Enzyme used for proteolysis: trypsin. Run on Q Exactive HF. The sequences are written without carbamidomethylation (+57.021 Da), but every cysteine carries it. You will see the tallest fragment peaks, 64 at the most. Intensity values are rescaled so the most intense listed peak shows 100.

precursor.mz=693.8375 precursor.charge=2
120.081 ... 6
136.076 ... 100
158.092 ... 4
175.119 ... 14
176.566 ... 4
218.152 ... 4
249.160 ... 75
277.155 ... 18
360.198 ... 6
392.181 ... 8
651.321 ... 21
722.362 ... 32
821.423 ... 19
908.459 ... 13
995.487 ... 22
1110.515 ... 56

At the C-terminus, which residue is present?
R, arginine.

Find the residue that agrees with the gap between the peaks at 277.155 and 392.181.
Observed 115.026, residue mass 115.027, matched to aspartate (D).

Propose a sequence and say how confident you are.
#1 YLDSSVAYQGAGR: 0.99

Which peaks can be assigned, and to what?
  136.076 immonium Y
  249.160 a2
  1110.515 y11
  722.362 y7
  995.487 y10
  651.321 y6
  821.423 y8
  277.155 b2
  175.119 y1
  908.459 y9
  392.181 b3
  360.198 y4
  158.092 y1-NH3

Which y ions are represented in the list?
y1, y4, y6, y7, y8, y9, y10 and y11.

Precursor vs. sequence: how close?
The mass error is +2.1 ppm, as the calculated m/z is 693.8360.